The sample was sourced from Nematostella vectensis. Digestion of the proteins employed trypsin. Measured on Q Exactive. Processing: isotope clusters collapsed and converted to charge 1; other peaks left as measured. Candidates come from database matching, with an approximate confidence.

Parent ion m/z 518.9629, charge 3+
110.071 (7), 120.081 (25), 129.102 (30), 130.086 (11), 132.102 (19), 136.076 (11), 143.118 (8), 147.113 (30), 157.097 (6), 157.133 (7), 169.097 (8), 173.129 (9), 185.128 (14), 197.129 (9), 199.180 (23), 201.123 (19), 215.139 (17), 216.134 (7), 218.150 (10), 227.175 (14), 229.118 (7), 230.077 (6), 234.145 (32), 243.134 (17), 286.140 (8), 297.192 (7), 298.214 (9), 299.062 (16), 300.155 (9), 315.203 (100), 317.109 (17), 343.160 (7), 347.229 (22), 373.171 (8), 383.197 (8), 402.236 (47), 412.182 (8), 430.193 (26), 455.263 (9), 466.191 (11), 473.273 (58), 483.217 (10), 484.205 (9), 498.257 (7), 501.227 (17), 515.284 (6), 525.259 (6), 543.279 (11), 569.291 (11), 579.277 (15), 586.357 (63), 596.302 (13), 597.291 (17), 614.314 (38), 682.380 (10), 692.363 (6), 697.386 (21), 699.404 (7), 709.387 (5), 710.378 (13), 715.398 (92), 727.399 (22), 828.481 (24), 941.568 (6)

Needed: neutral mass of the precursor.
The neutral mass is 1553.867 Da, from (m/z − 1.00728) × 3.

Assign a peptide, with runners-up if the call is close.
LSNDIALIELASPAK
Probability correct: 99%
Runners-up: none in contention

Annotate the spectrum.
315.203 = y3, 715.398 = y7, 586.357 = y6, 473.273 = y5, 402.236 = y4, 614.314 = b6, 129.102 = y1-H2O, 147.113 = y1, 430.193 = b4, 828.481 = y8, 199.180 = internal-LI-CO, 727.399 = b7, 697.386 = y7-H2O, 201.123 = b2, 243.134 = internal-IE, 317.109 = internal-SND, 215.139 = internal-IE-CO, 597.291 = b6-NH3, 185.128 = internal-IA, 227.175 = internal-LI, 596.302 = b6-H2O, 710.378 = b7-NH3, 130.086 = y1-NH3, 543.279 = b5, 218.150 = y2, 298.214 = internal-IAL, 173.129 = a2, 455.263 = y5-H2O, 300.155 = internal-DIA, 169.097 = internal-PA, 412.182 = b4-H2O, 699.404 = a7, 229.118 = internal-DI, 343.160 = internal-NDI, 297.192 = y3-H2O, 157.133 = internal-IA-CO, 230.077 = internal-ND, 515.284 = a5, 941.568 = y9, 709.387 = b7-H2O

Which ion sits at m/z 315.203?
The peak at m/z 315.203 is y3: the last 3 residues (PAK), charge 1+.

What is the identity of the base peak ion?
Ion: y3. m/z: 315.203. Corresponds to the last 3 residues (PAK), charge 1+.

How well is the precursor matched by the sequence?
We calculate m/z 518.9628, so the error is +0.3 ppm.

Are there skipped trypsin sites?
The peptide contains none.